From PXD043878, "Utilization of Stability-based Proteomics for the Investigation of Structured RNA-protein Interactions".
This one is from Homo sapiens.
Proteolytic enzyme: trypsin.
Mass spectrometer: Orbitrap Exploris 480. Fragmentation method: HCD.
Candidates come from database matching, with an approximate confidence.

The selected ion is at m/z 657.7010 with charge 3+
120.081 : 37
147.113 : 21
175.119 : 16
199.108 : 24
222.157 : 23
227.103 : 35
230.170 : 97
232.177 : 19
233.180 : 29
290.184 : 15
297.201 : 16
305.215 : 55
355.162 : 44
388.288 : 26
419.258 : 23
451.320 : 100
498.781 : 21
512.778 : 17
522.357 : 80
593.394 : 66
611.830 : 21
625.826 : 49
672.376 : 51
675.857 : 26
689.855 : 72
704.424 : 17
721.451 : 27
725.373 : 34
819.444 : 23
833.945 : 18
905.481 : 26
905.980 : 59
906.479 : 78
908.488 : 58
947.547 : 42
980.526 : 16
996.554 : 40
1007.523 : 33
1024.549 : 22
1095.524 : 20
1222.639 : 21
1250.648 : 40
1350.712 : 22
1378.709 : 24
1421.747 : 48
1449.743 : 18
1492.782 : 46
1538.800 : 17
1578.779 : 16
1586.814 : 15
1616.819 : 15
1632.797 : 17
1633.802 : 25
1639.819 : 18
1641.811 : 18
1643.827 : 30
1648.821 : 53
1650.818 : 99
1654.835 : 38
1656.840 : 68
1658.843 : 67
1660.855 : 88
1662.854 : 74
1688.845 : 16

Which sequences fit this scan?
[+304.2071]-NNRFSTPEQAAK[+304.2071] - confident, 99%

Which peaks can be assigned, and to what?
m/z 120.081: Imm-F
m/z 297.201: y3^2
m/z 305.215: whole tag
m/z 355.162: int(PEQ)
m/z 419.258: b1
m/z 451.320: y1
m/z 512.778: b6^2
m/z 522.357: y2
m/z 593.394: y3
m/z 625.826: b8^2
m/z 672.376: b3-17
m/z 689.855: b9^2
m/z 704.424: y4-17
m/z 721.451: y4
m/z 725.373: b10^2
m/z 819.444: b4-17
m/z 906.479: b5-17
m/z 947.547: y6
m/z 996.554: a6
m/z 1007.523: b6-17
m/z 1024.549: b6
m/z 1250.648: b8
m/z 1350.712: a9
m/z 1378.709: b9
m/z 1421.747: a10
m/z 1449.743: b10

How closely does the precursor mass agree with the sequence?
Calculated m/z: 657.7016; error: -1.0 ppm.

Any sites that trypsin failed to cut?
Missed after R3; count 1.

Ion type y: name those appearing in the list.
y1, y2, y3, y4 and y6.